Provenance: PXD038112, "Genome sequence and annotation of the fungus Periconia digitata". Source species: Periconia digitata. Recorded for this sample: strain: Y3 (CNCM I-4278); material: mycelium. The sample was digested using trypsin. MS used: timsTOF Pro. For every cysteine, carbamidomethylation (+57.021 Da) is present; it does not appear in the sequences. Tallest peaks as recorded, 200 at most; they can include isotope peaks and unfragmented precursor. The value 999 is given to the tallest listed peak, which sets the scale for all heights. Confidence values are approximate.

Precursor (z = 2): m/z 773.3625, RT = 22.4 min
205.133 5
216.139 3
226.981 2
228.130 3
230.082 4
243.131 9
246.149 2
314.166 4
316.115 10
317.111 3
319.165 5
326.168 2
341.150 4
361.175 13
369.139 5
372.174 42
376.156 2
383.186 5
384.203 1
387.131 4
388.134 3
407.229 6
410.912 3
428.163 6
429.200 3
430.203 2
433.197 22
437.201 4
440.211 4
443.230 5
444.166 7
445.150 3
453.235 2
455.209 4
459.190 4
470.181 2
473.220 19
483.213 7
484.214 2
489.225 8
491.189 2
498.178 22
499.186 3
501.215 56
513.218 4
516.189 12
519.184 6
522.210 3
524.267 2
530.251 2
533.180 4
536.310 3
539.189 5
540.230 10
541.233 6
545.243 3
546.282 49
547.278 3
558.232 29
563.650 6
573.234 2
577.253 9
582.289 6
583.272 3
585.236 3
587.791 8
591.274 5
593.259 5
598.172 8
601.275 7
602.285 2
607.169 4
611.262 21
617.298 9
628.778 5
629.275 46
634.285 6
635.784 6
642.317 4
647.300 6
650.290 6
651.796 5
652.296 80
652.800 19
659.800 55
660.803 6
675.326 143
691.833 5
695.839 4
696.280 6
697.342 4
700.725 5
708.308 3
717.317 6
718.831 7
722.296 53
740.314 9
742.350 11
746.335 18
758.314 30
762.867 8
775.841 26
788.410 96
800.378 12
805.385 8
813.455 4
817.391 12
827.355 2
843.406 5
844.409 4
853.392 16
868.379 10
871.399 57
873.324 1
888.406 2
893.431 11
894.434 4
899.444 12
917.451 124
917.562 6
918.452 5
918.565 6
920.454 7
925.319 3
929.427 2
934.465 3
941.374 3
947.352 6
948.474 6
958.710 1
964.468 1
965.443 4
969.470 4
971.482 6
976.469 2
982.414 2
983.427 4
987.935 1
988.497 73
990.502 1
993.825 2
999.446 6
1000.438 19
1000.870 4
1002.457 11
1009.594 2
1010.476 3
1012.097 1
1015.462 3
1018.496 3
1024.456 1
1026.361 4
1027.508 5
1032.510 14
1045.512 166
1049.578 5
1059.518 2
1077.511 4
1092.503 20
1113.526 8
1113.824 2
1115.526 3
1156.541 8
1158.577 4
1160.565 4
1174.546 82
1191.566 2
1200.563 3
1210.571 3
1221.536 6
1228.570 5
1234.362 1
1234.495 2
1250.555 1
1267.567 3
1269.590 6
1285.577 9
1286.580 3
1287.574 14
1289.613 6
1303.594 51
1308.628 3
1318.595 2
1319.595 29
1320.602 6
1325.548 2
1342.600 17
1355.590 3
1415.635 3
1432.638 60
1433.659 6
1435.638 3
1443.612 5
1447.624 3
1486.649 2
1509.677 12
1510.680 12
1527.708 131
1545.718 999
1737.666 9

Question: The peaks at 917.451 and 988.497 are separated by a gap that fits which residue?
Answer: Taking the difference yields 71.046, in agreement with alanine (A), residue mass 71.037.

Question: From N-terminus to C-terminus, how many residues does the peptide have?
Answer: Residue count: 14.

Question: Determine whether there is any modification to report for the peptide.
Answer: No modification to report.

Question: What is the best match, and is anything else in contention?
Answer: LEEEGAEIELNDGK (high)

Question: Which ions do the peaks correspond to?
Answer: 319.165 is y3 | 433.197 is y4 | 546.282 is y5 | 675.326 is y6 | 788.410 is y7 | 917.451 is y8 | 988.497 is y9 | 1045.512 is y10 | 1174.546 is y11 | 1303.594 is y12 | 652.296 is y12^2 | 1432.638 is y13 | 243.131 is b2 | 372.174 is b3 | 501.215 is b4 | 558.232 is b5 | 629.275 is b6 | 758.314 is b7 | 871.399 is b8 | 1000.438 is b9 | 1113.526 is b10 | 1342.600 is b12 | 899.444 is y8-18 | 1027.508 is y10-18 | 1156.541 is y11-18 | 1285.577 is y12-18 | 708.308 is y13-17^2 | 483.213 is b4-18 | 540.230 is b5-18 | 611.262 is b6-18 | 740.314 is b7-18 | 853.392 is b8-18 | 982.414 is b9-18 | 1325.548 is b12-17 | 473.220 is a4 | 601.275 is a6 | 843.406 is a8 | 1545.718 is parent | 314.166 is int(AEI) | 388.134 is int(EEE) | 445.150 is int(EEEG) | 484.214 is b4-18 iso1 | 541.233 is b5-18 iso1 | 652.800 is y12^2 iso1 | 844.409 is a8 iso1 | 918.452 is y8 iso1 | 1286.580 is y12-18 iso1

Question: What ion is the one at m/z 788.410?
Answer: Ion: y7. m/z: 788.410. Corresponds to the last 7 residues (IELNDGK), charge 1+.

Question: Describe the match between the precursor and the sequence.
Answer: The m/z calculates to 773.3676, so the error is -6.6 ppm.

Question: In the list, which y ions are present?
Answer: y3, y4, y5, y6, y7, y8, y9, y10, y11, y12 and y13.

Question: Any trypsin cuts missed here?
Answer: No.